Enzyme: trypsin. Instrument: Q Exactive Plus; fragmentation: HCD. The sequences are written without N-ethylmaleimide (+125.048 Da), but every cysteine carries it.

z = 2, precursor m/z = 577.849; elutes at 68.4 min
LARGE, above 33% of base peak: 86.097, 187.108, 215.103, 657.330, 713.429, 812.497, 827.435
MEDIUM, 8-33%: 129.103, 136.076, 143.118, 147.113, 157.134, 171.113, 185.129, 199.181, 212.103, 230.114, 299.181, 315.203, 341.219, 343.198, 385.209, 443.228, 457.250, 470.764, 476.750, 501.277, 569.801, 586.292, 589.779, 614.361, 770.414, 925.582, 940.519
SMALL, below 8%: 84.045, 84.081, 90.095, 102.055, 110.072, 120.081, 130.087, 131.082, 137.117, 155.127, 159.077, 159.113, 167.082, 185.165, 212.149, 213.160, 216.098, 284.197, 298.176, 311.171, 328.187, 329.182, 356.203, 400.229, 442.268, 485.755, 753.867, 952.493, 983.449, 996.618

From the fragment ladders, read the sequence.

The precursor, m/z 577.849 with charge state 2+, has neutral mass 1153.683 Da.

The y ions, taken from the C-terminus, build up from water plus a proton (19.018):
y1 155.127: +136.109 = K(+8.01)
y2 212.149: +57.022 = G
y3 299.181: +87.032 = S
y4 400.229: +101.048 = T
y5 501.277: +101.048 = T
y6 614.361: +113.084 = L/I
y7 713.429: +99.068 = V
y8 812.497: +99.068 = V
y9 925.582: +113.085 = L/I
y10 996.618: +71.036 = A
What remains between the final y ion and the whole peptide (MH+)? 158.07 = a mass that would fit A + S, or G + T

Reading the b ions from the N-terminus, with a proton (1.007) as the start:
b2 159.077: +158.070 = a mass that would fit A + S, or G + T
b3 230.114: +71.037 = A
b4 343.198: +113.084 = L/I
b5 442.268: +99.070 = V

That gives [gap 158.070]ALVVLTTSGK(+8); these steps do not settle the rest. Any L could be I.

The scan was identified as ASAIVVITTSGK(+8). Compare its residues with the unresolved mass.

158.070 Da is AS, whose residues add up to 158.069.
Its calculated mass is 1153.680 Da, and the precursor gives 1153.683.

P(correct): 0.99
Peak identities: 86.097 (imm L/I), 131.082 (a(2)+), 137.117 (y(1)-H2O+), 155.127 (y(1)+), 159.077 (b(2)+), 212.103 (b(3)-H2O+), 212.149 (y(2)+), 230.114 (b(3)+), 284.197 (int(AIV)), 299.181 (y(3)+), 315.203 (a(4)+), 343.198 (b(4)+), 400.229 (y(4)+), 442.268 (b(5)+), 501.277 (y(5)+), 614.361 (y(6)+), 713.429 (y(7)+), 812.497 (y(8)+), 925.582 (y(9)+), 996.618 (y(10)+)